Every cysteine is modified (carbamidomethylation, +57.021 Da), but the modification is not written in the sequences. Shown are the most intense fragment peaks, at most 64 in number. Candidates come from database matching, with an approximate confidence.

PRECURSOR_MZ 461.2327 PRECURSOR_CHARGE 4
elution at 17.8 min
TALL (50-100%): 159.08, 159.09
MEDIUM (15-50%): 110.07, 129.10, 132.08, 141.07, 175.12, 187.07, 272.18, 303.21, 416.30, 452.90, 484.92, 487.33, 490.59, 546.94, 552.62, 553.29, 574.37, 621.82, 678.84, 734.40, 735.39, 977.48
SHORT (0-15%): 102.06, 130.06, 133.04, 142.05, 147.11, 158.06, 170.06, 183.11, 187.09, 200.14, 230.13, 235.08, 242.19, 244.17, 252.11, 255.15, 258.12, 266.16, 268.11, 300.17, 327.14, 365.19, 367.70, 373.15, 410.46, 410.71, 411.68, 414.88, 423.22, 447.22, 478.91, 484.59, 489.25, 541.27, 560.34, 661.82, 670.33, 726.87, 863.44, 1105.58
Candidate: DAWLNHKNECSAIKR
Confidence: 99%
Could also be: nothing close
Formula: C78H124N26O24S
Monoisotopic mass: 1840.9003 Da
Precursor mass error: +0.8 ppm
Bonds covered: 13 of 14
Protein match: Histone-lysine N-methyltransferase SMYD1 (SMYD1, Q8NB12)
Protein positions: 81-95
Species: Homo sapiens
Ion assignments: 175.12 [y(1)], 303.21 [y(2)], 416.30 [y(3)], 487.33 [y(4)], 244.17 [y(4)²⁺], 574.37 [y(5)], 734.40 [y(6)], 367.70 [y(6)²⁺], 863.44 [y(7)], 977.48 [y(8)], 489.25 [y(8)²⁺], 1105.58 [y(9)], 553.29 [y(9)²⁺], 621.82 [y(10)²⁺], 414.88 [y(10)³⁺], 678.84 [y(11)²⁺], 452.90 [y(11)³⁺], 735.39 [y(12)²⁺], 490.59 [y(12)³⁺], 552.62 [y(13)³⁺], 187.07 [b(2)], 373.15 [b(3)], 423.22 [y(7)-H2O²⁺], 670.33 [y(11)-NH3²⁺], 726.87 [y(12)-NH3²⁺], 159.08 [a(2)], 230.13 [internal AW-CO], 242.19 [internal IK], 252.11 [internal NH], 258.12 [internal AW], 266.16 [internal HK], 272.18 [internal WL-CO], 300.17 [internal WL], 365.19 [internal LNH], 102.06 [Imm-E], 110.07 [Imm-H], 133.04 [Imm-C(cam)], 159.09 [Imm-W]

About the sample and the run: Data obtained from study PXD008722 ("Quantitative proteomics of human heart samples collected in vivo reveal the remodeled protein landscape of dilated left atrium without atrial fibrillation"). The sample was obtained from Homo sapiens. Recorded for this sample: material: right atrium biopsy; clinical group: mitral valve regurgitation; fraction: 10. Digestion: trypsin. Instrument used: Q Exactive. Fragmentation used: HCD.